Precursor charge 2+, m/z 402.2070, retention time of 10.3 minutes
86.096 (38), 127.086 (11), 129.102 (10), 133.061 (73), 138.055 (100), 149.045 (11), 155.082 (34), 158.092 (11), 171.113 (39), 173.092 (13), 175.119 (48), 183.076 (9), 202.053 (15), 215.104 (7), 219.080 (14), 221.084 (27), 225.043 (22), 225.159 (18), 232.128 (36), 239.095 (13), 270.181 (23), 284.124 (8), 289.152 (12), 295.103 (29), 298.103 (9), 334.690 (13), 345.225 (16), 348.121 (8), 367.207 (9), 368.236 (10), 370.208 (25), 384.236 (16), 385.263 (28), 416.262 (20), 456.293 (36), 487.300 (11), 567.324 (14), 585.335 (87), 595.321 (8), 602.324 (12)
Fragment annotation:
585.335  y5+
175.119  y1+
86.096  imm(L/I)
456.293  y4+
155.082  b2-CH4SO+
370.208  precursor-CH4SO++
219.080  b2+
567.324  y5-H2O+
158.092  y1-NH3+
348.121  b3+
284.124  b3-CH4SO+
Proposed sequence: AM(ox)EAPLR 99%
Error: -1.6 ppm
Explained intensity: 34%
Bond coverage: 3 of 6
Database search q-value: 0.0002
Protein's organism: Escherichia coli
Apparently also in the isolation window: EADAALGR (2+), giving y3+ 345.225, y4+ 416.262, y5+ 487.300, y6+ 602.324

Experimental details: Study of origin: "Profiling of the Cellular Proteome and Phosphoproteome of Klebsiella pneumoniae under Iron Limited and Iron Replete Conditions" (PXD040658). Source species: Escherichia coli. Digestion: trypsin. Fragmentation: HCD; instrument: Orbitrap Exploris 240.